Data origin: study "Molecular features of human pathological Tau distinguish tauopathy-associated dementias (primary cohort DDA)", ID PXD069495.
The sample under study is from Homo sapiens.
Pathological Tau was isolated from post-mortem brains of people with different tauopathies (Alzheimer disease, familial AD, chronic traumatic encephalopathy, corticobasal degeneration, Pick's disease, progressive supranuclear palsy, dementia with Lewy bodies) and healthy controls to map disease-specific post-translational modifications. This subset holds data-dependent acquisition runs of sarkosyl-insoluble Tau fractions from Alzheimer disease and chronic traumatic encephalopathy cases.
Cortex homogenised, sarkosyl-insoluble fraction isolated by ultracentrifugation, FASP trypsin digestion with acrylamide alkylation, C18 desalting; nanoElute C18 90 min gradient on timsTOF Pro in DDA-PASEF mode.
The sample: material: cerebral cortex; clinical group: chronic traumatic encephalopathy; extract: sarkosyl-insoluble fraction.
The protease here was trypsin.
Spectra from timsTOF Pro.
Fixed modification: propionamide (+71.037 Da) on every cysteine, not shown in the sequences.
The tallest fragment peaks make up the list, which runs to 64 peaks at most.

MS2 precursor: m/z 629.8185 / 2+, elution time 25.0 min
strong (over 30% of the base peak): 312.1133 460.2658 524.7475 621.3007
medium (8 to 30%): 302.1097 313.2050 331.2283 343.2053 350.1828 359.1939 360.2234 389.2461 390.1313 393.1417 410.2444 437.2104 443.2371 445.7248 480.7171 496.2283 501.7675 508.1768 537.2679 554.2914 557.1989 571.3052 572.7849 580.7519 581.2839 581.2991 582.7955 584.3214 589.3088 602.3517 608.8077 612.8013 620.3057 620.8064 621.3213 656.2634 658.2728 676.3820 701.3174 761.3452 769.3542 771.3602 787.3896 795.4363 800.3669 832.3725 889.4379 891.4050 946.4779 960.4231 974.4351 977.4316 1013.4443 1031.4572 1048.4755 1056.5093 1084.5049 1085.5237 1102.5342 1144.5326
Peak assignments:
ion	m/z
y(3) +ERR	460.2658
y(4) +E	589.3088
y(7) +QME	977.4316
y(8) +A	1048.4755
y(8)^2+	524.7475
y(9)^2+ +L	581.2839
b(4)	410.2444
b(9)	1084.5049
y(3)-NH3	443.2371
y(4)-H2O	571.3052
y(5)-NH3	701.3174
y(6)-NH3	832.3725
y(7)-NH3	960.4231
y(7)-NH3^2+	480.7171
y(8)-NH3	1031.4572
y(9)-NH3	1144.5326
y(9)-NH3^2+	572.7849
a(9)	1056.5093
p-H2O^2+	620.8064
p-NH3^2+	621.3007
internal MEE	390.1313
Call: PLAQMEEERR [99%]
Modified residues: none; Formula: C51H87N17O18S; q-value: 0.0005; Termini: one end was not made by the enzyme; Residues the ladder does not order: M5-E6, E8-R9